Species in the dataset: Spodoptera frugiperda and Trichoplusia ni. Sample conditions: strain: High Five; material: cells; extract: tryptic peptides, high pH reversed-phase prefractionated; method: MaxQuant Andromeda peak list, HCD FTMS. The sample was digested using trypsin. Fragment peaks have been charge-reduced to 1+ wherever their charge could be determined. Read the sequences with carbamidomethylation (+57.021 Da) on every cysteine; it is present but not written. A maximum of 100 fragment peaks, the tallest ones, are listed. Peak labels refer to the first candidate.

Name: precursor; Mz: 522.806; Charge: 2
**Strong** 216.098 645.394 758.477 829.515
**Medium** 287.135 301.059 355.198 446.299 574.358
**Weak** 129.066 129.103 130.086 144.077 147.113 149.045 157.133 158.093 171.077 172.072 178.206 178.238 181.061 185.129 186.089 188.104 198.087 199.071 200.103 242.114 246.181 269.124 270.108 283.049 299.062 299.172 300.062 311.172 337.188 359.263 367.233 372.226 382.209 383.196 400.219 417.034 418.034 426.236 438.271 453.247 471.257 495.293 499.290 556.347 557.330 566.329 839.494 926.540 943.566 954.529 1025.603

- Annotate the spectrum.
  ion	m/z
y1-H2O	129.10
y1-NH3	130.09
y1	147.11
int. AL-CO	157.13
int. NA-CO	158.09
int. AL	185.13
int. NA	186.09
a2	188.10
b2-H2O	198.09
b2-NH3	199.07
int. AQ	200.10
b2	216.10
y2	246.18
b3-H2O	269.12
b3-NH3	270.11
b3	287.14
int. NAL	299.17
y3	359.26
a4	372.23
b4-H2O	382.21
b4-NH3	383.20
b4	400.22
y4	446.30
b5-H2O	453.25
b5	471.26
y5-H2O	556.35
y5-NH3	557.33
y5	574.36
y6	645.39
y7	758.48
y8	829.52
y9-NH3	926.54
y9	943.57

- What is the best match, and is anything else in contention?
  TNALAQSIVK (0.99)

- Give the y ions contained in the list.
  y1, y2, y3, y4, y5, y6, y7, y8 and y9.

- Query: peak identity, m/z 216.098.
  At m/z 216.098: b2, corresponding to the first 2 residues (TN), charge 1+.

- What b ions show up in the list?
  b2, b3, b4 and b5.

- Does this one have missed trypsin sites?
  No site was missed.